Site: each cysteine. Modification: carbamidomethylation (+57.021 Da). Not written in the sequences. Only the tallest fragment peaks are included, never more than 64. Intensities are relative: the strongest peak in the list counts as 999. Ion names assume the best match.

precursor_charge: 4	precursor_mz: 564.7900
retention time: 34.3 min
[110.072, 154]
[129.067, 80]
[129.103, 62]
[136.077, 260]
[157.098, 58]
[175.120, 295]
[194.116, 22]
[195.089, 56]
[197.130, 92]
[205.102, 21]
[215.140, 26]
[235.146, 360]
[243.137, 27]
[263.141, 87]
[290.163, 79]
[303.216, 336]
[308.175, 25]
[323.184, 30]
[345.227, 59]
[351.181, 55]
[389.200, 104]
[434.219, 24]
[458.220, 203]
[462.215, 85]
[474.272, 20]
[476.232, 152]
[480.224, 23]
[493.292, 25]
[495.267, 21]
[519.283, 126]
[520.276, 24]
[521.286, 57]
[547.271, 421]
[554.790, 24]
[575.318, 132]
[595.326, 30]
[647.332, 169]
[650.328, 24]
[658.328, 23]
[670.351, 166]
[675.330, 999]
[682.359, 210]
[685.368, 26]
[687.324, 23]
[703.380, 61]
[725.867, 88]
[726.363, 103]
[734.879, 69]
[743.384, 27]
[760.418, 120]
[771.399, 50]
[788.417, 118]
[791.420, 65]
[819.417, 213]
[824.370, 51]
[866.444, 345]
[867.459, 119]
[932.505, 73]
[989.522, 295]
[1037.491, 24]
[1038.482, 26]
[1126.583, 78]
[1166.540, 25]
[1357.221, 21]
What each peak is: 175.120 y1 | 303.216 y2 | 595.326 y4 | 682.359 y5 | 819.417 y6 | 932.505 y7 | 989.522 y8 | 495.267 y8++ | 1126.583 y9 | 670.351 y12++ | 734.879 y13++ | 791.420 y14++ | 389.200 b3 | 476.232 b4 | 547.271 b5 | 675.330 b6 | 788.417 b7 | 554.790 y9-H2O++ | 725.867 y13-H2O++ | 726.363 y13-NH3++ | 458.220 b4-H2O | 647.332 a6 | 760.418 a7 | 129.103 int GV-CO | 157.098 int GV | 195.089 int HG | 215.140 int IE-CO | 243.137 int IE | 308.175 int HGL | 351.181 int GGVH | 110.072 imm H | 136.077 imm Y
First choice: RTMSAQIEGGVHGLHSYEKR
Match probability: 0.99
Also possible: none found
Modified residues: none
Elemental formula: C95H154N32O30S
Calculated monoisotopic mass: 2255.1229 Da
Matched intensity: 70%
Neutral mass: 2255.131 Da
Stretches of unproven order: R1-M3, G9-V11, Y17-E18

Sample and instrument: The sample is from Homo sapiens. For digestion, trypsin was used. Spectra were acquired by HCD fragmentation.